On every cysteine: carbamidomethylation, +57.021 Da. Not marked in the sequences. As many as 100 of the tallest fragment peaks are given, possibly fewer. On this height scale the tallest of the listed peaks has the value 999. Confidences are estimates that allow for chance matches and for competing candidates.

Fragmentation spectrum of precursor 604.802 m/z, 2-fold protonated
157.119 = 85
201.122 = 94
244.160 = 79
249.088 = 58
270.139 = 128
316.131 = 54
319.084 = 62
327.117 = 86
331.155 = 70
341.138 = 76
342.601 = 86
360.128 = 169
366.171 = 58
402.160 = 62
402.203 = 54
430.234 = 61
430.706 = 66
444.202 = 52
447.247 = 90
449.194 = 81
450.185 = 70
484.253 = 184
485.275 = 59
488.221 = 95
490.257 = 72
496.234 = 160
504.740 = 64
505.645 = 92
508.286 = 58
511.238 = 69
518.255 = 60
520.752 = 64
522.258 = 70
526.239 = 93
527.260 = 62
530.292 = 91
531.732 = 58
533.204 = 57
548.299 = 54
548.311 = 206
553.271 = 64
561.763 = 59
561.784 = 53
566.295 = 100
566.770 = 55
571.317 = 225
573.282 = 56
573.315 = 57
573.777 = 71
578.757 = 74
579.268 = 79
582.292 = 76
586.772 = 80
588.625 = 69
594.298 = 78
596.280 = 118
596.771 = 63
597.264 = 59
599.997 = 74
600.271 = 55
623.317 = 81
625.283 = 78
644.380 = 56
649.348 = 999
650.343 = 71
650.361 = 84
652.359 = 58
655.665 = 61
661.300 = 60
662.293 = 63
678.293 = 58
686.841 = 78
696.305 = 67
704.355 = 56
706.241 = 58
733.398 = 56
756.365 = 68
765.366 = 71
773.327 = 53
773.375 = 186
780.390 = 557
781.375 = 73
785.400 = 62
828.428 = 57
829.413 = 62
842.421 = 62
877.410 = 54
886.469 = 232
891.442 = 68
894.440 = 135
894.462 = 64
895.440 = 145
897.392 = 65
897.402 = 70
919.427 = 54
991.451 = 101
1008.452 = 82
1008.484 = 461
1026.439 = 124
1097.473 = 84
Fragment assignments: 548.299 y5, 649.348 y6, 780.390 y7, 894.440 y8, 1008.484 y9, 504.740 y9 2+, 201.122 b2, 661.300 b6, 331.155 y3-NH3, 430.234 y4-NH3, 530.292 y5-H2O, 877.410 y8-NH3, 991.451 y9-NH3, 496.234 y9-NH3 2+, 596.280 prec-NH3 2+, 895.440 y8 M+1
Plausible peptides:
1. SLNNMTTVNSK	99%
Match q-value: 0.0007; Protein: ATP-dependent endonuclease (NEF87_004852, A0ABY6I0B8); Protein's organism: Candidatus Lokiarchaeum; Measured neutral mass: 1207.589 Da; Order not fixed by the main ion series: S1-L2, T7-K11

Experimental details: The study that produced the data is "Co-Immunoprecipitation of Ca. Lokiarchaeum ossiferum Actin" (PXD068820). The biological source of the sample is Candidatus Lokiarchaeum ossiferum. Sample conditions: material: formaldehyde-crosslinked cell lysate; treatment: anti-Lokiactin antibody pull-down; extract: immunoprecipitation, on-bead digest. Protease: trypsin. MS/MS acquired on timsTOF HT.